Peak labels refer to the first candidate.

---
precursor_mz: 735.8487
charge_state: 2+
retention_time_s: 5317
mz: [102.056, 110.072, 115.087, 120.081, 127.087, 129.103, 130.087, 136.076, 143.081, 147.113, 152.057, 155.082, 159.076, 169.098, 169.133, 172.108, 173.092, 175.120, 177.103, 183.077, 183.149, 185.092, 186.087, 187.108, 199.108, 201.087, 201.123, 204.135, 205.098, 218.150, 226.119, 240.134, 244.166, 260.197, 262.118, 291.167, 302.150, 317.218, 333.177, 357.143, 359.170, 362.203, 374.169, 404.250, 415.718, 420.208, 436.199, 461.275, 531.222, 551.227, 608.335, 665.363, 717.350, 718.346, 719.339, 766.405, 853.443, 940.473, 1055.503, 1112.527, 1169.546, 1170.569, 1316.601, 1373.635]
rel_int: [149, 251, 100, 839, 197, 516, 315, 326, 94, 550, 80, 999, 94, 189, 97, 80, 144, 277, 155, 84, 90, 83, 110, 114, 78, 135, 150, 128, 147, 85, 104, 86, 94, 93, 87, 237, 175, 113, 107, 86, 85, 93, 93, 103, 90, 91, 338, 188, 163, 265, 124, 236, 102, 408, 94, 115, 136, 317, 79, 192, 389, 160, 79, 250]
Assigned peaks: b2 = 155.08; imm. F = 120.08; y1 = 147.11; y1-H2O = 129.10; y13 = 1169.55; y10 = 940.47; y1-NH3 = 130.09; y15 = 1373.64; y7 = 665.36; a2 = 127.09; y12 = 1112.53; y5 = 461.28; b3 = 302.15; b6 = 531.22; int(GF-CO) = 177.10; int(GF) = 205.10; y9 = 853.44; y6 = 608.34; y8 = 766.41; y3 = 317.22; y4 = 404.25; int(TG) = 159.08; y2 = 260.20; int(GFG) = 262.12; b4 = 359.17; y11 = 1055.50; y14 = 1316.60
Shortlist: {"PGFGGDSSTGFGSGLK": "99%"}
Modifications: none
Elemental formula: C64H95N17O23
Theoretical neutral mass: 1469.6787 Da
Precursor mass error: +2.8 ppm
Explained intensity: 56%
Species: Caenorhabditis elegans
Stretches of unproven order: none

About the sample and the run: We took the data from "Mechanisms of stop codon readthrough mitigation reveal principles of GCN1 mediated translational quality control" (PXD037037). Species listed for the study: Caenorhabditis elegans and Homo sapiens. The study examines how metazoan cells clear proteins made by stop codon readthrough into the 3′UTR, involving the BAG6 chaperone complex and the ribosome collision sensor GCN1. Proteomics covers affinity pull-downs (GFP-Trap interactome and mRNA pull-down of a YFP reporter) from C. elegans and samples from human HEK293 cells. For digestion, trypsin was used. Mass spectrometer Q Exactive HF, fragmentation HCD.